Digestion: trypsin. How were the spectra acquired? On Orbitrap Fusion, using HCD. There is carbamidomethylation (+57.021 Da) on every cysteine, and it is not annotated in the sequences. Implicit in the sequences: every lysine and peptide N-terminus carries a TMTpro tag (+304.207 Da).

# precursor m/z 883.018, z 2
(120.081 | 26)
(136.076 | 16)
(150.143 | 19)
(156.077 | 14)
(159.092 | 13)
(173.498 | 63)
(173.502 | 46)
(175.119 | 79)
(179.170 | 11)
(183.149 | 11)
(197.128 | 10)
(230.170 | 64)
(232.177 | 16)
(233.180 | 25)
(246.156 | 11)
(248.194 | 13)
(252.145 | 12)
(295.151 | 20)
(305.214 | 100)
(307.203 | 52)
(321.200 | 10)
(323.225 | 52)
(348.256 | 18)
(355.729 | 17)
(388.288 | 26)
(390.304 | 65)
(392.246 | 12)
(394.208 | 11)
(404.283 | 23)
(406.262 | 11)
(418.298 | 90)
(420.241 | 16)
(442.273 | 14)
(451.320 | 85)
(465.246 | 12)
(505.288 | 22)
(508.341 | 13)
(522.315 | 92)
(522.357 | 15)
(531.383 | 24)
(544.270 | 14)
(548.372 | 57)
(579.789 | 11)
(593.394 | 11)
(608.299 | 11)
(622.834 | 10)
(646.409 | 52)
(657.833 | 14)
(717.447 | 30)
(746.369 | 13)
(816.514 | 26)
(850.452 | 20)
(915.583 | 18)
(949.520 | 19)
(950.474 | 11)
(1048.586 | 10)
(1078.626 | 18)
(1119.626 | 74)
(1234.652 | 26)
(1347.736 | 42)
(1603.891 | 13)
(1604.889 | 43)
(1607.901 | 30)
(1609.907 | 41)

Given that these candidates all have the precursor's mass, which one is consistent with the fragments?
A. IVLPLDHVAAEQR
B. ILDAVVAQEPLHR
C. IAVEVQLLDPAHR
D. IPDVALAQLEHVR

ILDAVVAQEPLHR, labeled B.

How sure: 99%
Fragment ions: y1 +R = 175.119; y4 +PLH = 522.315; y7 +AQE = 850.452; y8 +V = 949.520; y9 +V = 1048.586; y10 +A = 1119.626; y11 +D = 1234.652; y12 +L = 1347.736; b1 +I = 418.298; b2 +L = 531.383; b3 +D = 646.409; b4 +A = 717.447; b5 +V = 816.514; b6 +V = 915.583; y2-NH3 = 295.151; y4-NH3 = 505.288; a1 = 390.304; tag ion = 305.214